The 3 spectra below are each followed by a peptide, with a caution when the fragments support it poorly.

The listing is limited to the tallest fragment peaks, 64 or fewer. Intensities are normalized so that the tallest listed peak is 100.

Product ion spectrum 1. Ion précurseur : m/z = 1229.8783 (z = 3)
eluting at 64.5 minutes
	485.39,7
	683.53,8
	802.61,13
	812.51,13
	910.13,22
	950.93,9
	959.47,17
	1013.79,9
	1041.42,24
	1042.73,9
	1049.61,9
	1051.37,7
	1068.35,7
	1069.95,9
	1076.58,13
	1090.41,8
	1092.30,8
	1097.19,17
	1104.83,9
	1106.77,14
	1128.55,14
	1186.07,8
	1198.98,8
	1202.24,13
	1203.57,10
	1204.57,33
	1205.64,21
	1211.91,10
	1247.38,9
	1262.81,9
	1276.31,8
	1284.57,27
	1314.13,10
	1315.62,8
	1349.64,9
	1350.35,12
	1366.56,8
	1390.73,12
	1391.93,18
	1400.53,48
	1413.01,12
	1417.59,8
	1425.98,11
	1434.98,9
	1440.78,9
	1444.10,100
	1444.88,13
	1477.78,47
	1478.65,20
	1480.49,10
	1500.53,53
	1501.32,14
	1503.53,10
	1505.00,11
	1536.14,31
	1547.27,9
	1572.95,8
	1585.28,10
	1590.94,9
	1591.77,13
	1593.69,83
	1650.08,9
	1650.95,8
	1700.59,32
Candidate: NSSTIDALSTMVMEGSM[Oxidation]VKVISWYDNESGYSNR
Conf.: 55%
Lower-ranked matches: NSSTIDALSTMVM[Oxidation]EGSMVKVISWYDNESGYSNR (confidence 35%); NSSTIDALSTM[Oxidation]VMEGSMVKVISWYDNESGYSNR (confidence 10%)
Positional isomers that this scan does not fully resolve.
Ion assignments (best match):
485.39 → b5-H2O
683.53 → y6
802.61 → b8
812.51 → y7
1041.42 → y9
1049.61 → b20++
1097.19 → b21-H2O++
1104.83 → y19++
1186.07 → y32-H2O+++
1204.57 → y10
1205.64 → y10 13C
1284.57 → y22++
1349.64 → y23++
1390.73 → y11
1400.53 → y24++
1434.98 → y25-H2O++
1444.10 → y25++
1477.78 → y12
1478.65 → y12 13C
1500.53 → y26++
1503.53 → b27++
1536.14 → y27++
1590.94 → y13
1593.69 → y28++
1650.08 → y29++
1700.59 → y30++ or b31++

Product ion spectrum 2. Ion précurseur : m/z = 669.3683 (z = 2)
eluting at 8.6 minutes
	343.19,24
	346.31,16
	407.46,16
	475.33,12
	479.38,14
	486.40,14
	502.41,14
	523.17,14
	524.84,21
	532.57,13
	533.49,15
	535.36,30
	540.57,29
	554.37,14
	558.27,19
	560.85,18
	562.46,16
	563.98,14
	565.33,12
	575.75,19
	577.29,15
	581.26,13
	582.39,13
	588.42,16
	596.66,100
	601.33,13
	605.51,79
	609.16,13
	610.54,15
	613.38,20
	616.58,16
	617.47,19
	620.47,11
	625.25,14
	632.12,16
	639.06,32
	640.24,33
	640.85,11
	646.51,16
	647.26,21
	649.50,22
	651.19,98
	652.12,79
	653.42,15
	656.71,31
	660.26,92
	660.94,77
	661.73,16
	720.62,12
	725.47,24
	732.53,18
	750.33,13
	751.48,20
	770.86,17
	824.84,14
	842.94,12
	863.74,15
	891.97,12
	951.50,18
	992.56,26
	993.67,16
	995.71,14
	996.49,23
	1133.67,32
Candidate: RADAAKHLEAGAK
Conf.: 99%
Molecular formula: C56H96N20O18
Ion assignments:
343.19 → b3
346.31 → y4
475.33 → y5
588.42 → y6
596.66 → b12++
613.38 → b6
660.26 → prec-H2O++
725.47 → y7
750.33 → b7
992.56 → b9
993.67 → b9 13C
995.71 → y10

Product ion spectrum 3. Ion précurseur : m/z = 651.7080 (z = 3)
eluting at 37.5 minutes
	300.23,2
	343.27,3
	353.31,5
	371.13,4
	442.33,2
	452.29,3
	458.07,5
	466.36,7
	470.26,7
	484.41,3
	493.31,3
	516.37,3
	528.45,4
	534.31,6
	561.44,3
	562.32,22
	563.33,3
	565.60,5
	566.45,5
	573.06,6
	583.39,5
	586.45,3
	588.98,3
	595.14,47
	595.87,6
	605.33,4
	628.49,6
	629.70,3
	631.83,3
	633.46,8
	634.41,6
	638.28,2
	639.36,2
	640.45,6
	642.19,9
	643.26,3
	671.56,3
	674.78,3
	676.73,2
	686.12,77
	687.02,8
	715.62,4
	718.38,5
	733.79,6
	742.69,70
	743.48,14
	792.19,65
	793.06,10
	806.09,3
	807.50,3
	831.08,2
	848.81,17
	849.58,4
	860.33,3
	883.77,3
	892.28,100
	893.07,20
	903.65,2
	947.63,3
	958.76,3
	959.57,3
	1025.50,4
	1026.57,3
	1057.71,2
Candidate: AVSLVLPELKGKLNGGAMR
Conf.: 90%
Molecular formula: C86H153N25O24S
Ion assignments:
371.13 → b4
470.26 → b5
516.37 → y10++
583.39 → b6
595.14 → y17+++
605.33 → y6
686.12 → y13++
718.38 → y7
742.69 → y14++
792.19 → y15++
848.81 → y16++
892.28 → y17++

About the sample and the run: The sample derives from Bacillus subtilis subsp. subtilis str. 168. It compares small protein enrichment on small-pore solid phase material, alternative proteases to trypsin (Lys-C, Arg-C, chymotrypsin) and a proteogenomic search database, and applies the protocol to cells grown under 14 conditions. Peptides were produced with trypsin as the protease. Fragmentation was carried out by CID. Fragment m/z values are accurate only to about 0.5.